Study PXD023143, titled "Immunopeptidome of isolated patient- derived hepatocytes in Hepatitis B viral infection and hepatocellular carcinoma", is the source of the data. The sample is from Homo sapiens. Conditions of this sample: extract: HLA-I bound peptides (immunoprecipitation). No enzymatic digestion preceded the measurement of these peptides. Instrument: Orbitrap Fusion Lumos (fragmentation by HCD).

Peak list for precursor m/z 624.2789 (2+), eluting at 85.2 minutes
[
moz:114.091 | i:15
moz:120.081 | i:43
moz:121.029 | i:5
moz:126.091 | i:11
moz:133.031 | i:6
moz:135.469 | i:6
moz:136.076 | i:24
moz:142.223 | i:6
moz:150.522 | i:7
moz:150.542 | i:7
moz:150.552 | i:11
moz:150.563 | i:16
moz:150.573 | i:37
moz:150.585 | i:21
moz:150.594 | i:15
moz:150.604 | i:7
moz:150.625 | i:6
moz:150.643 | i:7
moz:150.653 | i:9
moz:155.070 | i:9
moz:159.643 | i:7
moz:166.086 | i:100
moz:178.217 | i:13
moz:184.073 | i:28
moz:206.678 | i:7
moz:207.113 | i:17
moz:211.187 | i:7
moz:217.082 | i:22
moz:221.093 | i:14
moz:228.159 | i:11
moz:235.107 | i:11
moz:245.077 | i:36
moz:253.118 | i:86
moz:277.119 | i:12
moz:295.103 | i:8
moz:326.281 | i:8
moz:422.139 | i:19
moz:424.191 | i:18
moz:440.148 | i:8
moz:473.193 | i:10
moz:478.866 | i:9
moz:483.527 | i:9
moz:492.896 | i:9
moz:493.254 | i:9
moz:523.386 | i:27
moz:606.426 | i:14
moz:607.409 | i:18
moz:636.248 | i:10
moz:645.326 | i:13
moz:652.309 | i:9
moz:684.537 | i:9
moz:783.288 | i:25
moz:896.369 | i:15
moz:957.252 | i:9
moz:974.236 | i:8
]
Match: DEVEYM[+15.9949]LVSF
ID confidence: 99%
Modified residues: oxidation on M6
Formula: C56H82N10O20S
Calculated monoisotopic mass: 1246.5428 Da
Share of listed intensity explained: 47%
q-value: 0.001
Residues whose order the peaks leave open: D1-E2, V3-E4
Fragment assignments:
m/z 166.086: y1
m/z 253.118: y2
m/z 120.081: F immonium
m/z 245.077: b2
m/z 783.288: b6
m/z 136.076: Y immonium
m/z 217.082: a2
m/z 422.139: internal-EYM[+15.9949]-H2O
m/z 424.191: internal-YM[+15.9949]L
m/z 896.369: b7
m/z 235.107: y2-H2O
m/z 473.193: b4
m/z 636.248: b5
m/z 440.148: internal-EYM[+15.9949]